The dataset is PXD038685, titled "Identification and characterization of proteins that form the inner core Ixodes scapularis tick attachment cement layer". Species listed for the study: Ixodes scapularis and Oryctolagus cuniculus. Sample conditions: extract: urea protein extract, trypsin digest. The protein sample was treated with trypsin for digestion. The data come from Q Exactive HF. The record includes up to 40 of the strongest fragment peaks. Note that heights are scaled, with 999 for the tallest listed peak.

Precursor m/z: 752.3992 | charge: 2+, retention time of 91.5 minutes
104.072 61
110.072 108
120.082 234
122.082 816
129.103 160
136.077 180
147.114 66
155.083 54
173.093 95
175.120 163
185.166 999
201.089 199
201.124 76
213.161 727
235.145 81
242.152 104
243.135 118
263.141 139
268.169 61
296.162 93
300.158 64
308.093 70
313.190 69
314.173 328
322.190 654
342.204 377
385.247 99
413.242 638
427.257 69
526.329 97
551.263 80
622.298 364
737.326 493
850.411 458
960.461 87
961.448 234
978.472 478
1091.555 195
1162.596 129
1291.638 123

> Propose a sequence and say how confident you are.
* VIEAIQLDANDFR, 0.99

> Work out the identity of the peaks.
imm F: 120.082
int EA-CO: 173.093
y1: 175.120
a2: 185.166
int EA: 201.089
b2: 213.161
int IQ: 242.152
int IE: 243.135
int IEA-H2O: 296.162
int LDA: 300.158
int AIQ: 313.190
int IEA: 314.173
y2: 322.190
b3: 342.204
a4: 385.247
b4: 413.242
int IEAI: 427.257
b5: 526.329
y4: 551.263
y5: 622.298
y6: 737.326
y7: 850.411
y8-H2O: 960.461
y8-NH3: 961.448
y8: 978.472
y9: 1091.555
y10: 1162.596
y11: 1291.638

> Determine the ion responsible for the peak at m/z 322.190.
The peak at m/z 322.190 comes from y2, that is, the last 2 residues (FR), charge 1+.

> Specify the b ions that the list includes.
b2, b3, b4 and b5.